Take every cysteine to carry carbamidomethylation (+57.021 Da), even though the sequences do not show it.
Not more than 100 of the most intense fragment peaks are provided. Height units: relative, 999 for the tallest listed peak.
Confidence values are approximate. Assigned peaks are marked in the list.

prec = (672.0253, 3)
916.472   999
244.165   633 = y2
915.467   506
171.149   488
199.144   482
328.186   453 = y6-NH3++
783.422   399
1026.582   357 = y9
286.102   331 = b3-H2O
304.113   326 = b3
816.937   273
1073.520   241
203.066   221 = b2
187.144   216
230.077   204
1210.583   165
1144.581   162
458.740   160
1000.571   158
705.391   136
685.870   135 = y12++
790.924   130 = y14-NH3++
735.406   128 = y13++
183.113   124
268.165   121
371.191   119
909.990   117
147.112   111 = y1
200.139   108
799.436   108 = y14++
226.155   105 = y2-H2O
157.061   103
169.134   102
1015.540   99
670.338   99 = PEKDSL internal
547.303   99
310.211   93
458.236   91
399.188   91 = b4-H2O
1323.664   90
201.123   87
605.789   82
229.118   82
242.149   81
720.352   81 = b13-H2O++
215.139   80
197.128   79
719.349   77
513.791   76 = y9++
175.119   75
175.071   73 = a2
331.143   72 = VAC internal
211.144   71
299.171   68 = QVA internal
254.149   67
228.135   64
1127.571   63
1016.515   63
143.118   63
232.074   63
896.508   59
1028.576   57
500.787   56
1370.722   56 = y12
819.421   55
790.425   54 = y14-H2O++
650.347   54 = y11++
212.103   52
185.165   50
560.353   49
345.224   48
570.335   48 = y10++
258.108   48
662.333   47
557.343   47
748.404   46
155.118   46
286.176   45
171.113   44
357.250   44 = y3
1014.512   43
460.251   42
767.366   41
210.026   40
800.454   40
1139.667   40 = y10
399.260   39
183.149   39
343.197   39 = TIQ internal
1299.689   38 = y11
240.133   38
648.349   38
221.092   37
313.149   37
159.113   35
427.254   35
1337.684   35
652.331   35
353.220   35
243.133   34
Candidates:
* SDTIQVACLPEKDSLLPK (confidence 99%)
Precursor mass error: +4.4 ppm
Explained intensity: 32%
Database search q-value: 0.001
Termini: one end was not made by the enzyme
Order taken from the database: S1-D2, P10-L15

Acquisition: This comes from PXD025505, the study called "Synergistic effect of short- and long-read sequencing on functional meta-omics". The study compares short-read, long-read and hybrid metagenomic assemblies for gene and protein prediction. For one human fecal sample from a healthy volunteer, metatranscriptomic and metaproteomic data were used to check the metagenome-based protein predictions. The single metaproteomic run is searched against the predicted protein databases. Experimental condition: organism: human gut metagenome; material: feces; clinical group: healthy; extract: protein fraction from sequential DNA/RNA/protein extraction, in-gel tryptic digest. Protein cleavage by trypsin. These spectra were measured on Q Exactive HF.